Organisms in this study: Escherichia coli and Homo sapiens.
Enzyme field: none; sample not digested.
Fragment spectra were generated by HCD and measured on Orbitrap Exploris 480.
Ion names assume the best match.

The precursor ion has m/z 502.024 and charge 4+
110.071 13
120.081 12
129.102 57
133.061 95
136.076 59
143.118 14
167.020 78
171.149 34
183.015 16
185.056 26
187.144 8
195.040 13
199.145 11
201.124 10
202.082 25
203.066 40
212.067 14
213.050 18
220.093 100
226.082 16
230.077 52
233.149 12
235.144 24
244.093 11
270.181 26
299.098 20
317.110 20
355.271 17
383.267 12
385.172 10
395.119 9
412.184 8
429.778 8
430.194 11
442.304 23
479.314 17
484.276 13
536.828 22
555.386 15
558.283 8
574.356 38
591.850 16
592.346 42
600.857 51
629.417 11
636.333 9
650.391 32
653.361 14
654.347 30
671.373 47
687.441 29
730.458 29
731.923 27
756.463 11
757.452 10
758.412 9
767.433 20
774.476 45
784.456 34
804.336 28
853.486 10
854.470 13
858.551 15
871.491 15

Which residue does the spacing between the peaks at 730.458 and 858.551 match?
It works out to 128.093, which fits lysine (K) (residue mass 128.095).

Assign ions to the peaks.
ion	m/z
y7+	730.458
y8+	858.551
y8++	429.778
y9++	479.314
y10++	536.828
y11++	600.857
y12++	650.391
y13++	731.923
b2+	244.093
y11-H2O++	591.850
y11-NH3++	592.346
b2-H2O+	226.082
imm(Y)	136.076

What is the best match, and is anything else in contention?
ENEGIYVQDVKTGKVRAV (near certain, 99%)

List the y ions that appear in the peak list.
y7, y8, y9, y10, y11, y12 and y13.

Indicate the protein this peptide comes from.
Major vault protein (MVP, Q14764, Homo sapiens), residues 384 to 401.